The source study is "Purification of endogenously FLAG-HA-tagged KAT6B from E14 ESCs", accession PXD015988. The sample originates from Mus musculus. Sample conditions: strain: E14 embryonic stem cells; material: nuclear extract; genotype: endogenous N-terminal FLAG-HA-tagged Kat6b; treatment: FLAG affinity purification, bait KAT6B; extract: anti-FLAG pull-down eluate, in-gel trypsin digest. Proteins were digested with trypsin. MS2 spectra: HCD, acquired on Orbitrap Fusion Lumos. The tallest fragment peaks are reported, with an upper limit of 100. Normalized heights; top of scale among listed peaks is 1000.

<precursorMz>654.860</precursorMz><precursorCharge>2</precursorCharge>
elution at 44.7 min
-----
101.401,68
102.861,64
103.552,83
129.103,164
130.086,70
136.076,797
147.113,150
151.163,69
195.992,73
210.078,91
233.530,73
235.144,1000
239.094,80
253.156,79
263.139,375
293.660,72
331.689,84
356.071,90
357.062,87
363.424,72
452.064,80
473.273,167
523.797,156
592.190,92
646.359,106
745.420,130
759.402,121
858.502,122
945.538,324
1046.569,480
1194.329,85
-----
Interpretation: VYTSLNNKLEK
Est. probability: 99%
Chemical formula: C58H97N15O19; Bond coverage: 5 of 10; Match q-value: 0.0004; Neutral mass: 1307.705 Da
Assignments: 129.103: y1-18, 130.086: y1-17, 136.076: immonium Y, 147.113: y1, 235.144: a2, 263.139: b2, 473.273: y8(2+), 523.797: y9(2+), 745.420: y6, 858.502: y7, 945.538: y8